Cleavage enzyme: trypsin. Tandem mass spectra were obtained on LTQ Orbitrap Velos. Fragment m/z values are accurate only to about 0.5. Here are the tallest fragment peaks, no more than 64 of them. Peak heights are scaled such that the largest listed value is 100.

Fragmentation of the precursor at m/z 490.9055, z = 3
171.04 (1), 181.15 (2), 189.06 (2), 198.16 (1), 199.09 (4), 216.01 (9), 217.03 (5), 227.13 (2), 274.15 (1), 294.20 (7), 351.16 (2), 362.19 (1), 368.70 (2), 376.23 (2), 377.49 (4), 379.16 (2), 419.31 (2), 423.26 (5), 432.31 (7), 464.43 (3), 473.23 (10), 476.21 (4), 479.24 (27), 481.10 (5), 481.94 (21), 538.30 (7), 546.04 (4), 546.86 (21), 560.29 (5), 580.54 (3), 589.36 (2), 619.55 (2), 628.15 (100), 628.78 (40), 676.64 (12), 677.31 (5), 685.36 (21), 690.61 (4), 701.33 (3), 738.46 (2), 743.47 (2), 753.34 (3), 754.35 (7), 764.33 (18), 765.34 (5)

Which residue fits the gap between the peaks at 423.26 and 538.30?
Peak-to-peak difference 115.04; matches aspartate (D), residue mass 115.03.

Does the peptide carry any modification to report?
Yes. What should be reported: a heavy SILAC label on R6 and a heavy SILAC label on R11.

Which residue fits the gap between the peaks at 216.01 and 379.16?
Observed 163.15, residue mass 163.06, matched to tyrosine (Y).

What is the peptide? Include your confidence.
- TNYNDR(+6)YDEIR(+6) (prob. 0.99)

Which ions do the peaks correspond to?
181.15,y1
199.09,b2-NH3
216.01,b2
294.20,y2
379.16,b3
423.26,y3
432.31,y6++
476.21,b4-NH3
538.30,y4
546.86,y8++
589.36,b9++
628.15,y9++
676.64,y10-H2O++ or y10-NH3++
685.36,y10++
701.33,y5

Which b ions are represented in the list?
b2, b3 and b9.

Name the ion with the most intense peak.
For m/z 628.15, the assignment is y9++: the last 9 residues (YNDRYDEIR), charge 2+.

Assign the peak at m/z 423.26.
m/z 423.26 is y3: the last 3 residues (EIR), charge 1+.